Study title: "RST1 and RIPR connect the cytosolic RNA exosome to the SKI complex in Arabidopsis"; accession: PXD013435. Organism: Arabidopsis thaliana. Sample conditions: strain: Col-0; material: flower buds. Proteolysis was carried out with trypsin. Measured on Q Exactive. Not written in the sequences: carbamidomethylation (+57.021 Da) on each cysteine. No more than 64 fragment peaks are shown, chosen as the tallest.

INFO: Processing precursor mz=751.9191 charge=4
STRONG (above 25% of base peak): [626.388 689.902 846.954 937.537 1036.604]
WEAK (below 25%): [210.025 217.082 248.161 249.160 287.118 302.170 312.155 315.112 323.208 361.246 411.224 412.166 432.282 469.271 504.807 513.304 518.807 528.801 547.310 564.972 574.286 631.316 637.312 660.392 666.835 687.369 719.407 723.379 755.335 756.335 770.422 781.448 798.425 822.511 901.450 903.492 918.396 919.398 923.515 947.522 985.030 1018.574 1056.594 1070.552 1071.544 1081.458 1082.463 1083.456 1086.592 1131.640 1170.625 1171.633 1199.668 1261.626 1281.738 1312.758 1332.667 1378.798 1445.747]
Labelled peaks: y2 +TK = 248.161, y3 +I = 361.246, y4 +A = 432.282, y5 +D = 547.310, y6 +I = 660.392, y10 = 1056.594, y10++ = 528.801, y12 +PK = 1281.738, y13 +P = 1378.798, y13++ = 689.902, y15++ +GC = 798.425, y16++ +P = 846.954, y16+++ = 564.972, y17++ +L = 903.492, y18++ +Y = 985.030, b5 = 513.304, b6 +I = 626.388, b8 +PV = 822.511, b9 +D = 937.537, b9++ = 469.271, b10 +V = 1036.604, b10++ = 518.807, b11 +Y = 1199.668, b12 +L = 1312.758, internal PVD = 312.155, internal PGC = 315.112, internal PPK = 323.208, internal PVDV = 411.224, internal PGCP = 412.166, internal PVDVY = 574.286, internal PGCPPK = 637.312, internal PVDVYL = 687.369
Candidates, best first:
* GVDKLIPVDVYLPGCPPKPEAVIDAITK (near certain, 99%)
Modified residues: only the fixed ones | Elemental formula: C138H226N32O40S | Theoretical neutral mass: 3003.6355 Da | Intensity explained: 76% | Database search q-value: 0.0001 | Taxon: Arabidopsis thaliana | Order not shown by the fragments: G1-L5, P7-V8, G14-C15, P17-K18, P19-V22, T27-K28